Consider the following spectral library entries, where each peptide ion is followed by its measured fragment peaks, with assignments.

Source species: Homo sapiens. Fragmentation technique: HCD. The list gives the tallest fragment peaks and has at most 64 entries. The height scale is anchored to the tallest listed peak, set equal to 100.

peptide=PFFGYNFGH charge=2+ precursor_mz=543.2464
110.071,15 [imm. H]
120.081,47 [imm. F]
127.087,6
129.102,13
130.086,4
136.076,15 [imm. Y]
147.113,6
156.077,63 [y1]
159.092,7
167.093,4
175.119,5
183.149,4
193.097,5
195.088,5 [y2-H2O]
211.144,3
213.098,40 [y2]
217.133,100 [a2]
245.128,30 [b2]
253.191,4
262.119,4 [int NF]
267.149,8 [int FF-CO]
278.114,5 [int YN]
295.144,4 [int FF]
335.135,6 [int GYN]
352.165,4 [int FFG]
360.167,17 [y3]
437.182,5
457.182,3 [y4-NH3]
474.209,13 [y4]
482.205,5 [int FGYN]
504.319,3
584.251,3
637.274,4 [y5]
694.294,11 [y6]
841.362,9 [y7]
988.439,3 [y8]
Assignment confidence: 0.99

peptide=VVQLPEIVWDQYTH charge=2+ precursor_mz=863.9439
110.072,4 [imm. H]
111.245,3
111.252,2
116.604,1
120.082,2
123.826,1
129.066,2
129.102,3
136.076,2 [imm. Y]
145.032,4
147.960,1
156.077,10 [y1]
171.149,35 [a2]
177.002,1
179.146,2
196.145,4
197.128,11
197.145,1
199.108,4 [int PE-CO]
199.144,49 [b2]
208.977,2
211.144,2 [int LP]
214.156,15 [int QL-CO]
216.097,2
216.170,2
224.140,3
227.103,22 [int PE]
228.134,18 [int VQ]
239.114,3 [y2-H2O]
242.150,9 [int QL]
243.134,2 [int EI]
255.019,2
256.129,4
257.125,4 [y2]
263.656,2
284.008,2
309.191,3 [b3-H2O]
312.192,3
313.024,7
324.192,4
327.203,100 [b3]
340.187,16 [int LPE]
341.218,9 [int VQL]
369.213,8
412.296,2 [a4]
420.190,2 [y3]
439.254,4 [int PEIV]
440.288,7 [b4]
444.979,8
464.968,2
517.978,2
530.239,4 [y4-H2O]
531.222,3 [y4-NH3]
540.767,2
542.217,2
548.243,4 [y4]
663.276,12 [y5]
693.317,2
740.358,3 [int PEIVWD]
849.352,11 [y6]
948.424,11 [y7]
1032.777,2
1061.518,2 [y8]
1287.598,27 [y10]
Assignment confidence: 0.99